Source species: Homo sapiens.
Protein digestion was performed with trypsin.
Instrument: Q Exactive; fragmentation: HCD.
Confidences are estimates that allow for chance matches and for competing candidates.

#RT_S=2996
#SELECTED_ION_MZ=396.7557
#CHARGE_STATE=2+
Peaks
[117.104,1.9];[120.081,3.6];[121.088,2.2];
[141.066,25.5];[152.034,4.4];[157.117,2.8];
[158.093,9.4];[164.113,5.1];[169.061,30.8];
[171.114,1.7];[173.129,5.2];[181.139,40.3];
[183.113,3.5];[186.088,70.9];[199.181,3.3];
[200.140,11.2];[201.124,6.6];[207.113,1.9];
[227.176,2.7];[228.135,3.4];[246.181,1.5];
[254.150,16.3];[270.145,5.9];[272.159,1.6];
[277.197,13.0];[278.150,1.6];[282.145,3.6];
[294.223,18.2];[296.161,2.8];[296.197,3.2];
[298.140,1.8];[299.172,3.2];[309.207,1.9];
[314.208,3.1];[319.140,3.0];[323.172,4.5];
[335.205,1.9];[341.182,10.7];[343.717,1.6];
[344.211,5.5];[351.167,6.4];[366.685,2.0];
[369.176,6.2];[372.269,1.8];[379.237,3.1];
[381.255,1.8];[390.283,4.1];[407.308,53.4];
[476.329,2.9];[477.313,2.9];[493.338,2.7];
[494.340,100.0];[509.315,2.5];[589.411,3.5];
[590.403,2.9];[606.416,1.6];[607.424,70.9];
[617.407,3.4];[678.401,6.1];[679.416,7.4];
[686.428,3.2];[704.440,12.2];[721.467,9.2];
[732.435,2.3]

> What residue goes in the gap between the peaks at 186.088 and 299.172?
The match is leucine or isoleucine (L/I): gap 113.084, residue mass 113.084.

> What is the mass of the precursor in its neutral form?
A neutral mass of 791.497 Da follows from (m/z − 1.00728) × 2.

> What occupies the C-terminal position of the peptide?
Arginine (R).

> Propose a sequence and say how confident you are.
ANLSLLR[+6.0201] [99%]

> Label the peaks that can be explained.
y1 181.14, y2 294.22, y3 407.31, y4 494.34, y5 607.42, y6 721.47, b2 186.09, b3 299.17, y1-NH3 164.11, y2-NH3 277.20, y3-NH3 390.28, y4-H2O 476.33, y4-NH3 477.31, y5-H2O 589.41, y5-NH3 590.40, y6-NH3 704.44, b2-NH3 169.06, b3-NH3 282.15, b4-NH3 369.18, a2 158.09, LS-CO internal 173.13, LS-H2O internal 183.11, LL-CO internal 199.18, NL-CO internal 200.14, LS internal 201.12, LL internal 227.18, NL internal 228.14, LSL-H2O internal 296.20, LSL internal 314.21

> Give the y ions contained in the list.
y1, y2, y3, y4, y5 and y6.

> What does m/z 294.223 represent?
The peak at m/z 294.223 belongs to y2, i.e. the last 2 residues (LR), charge 1+.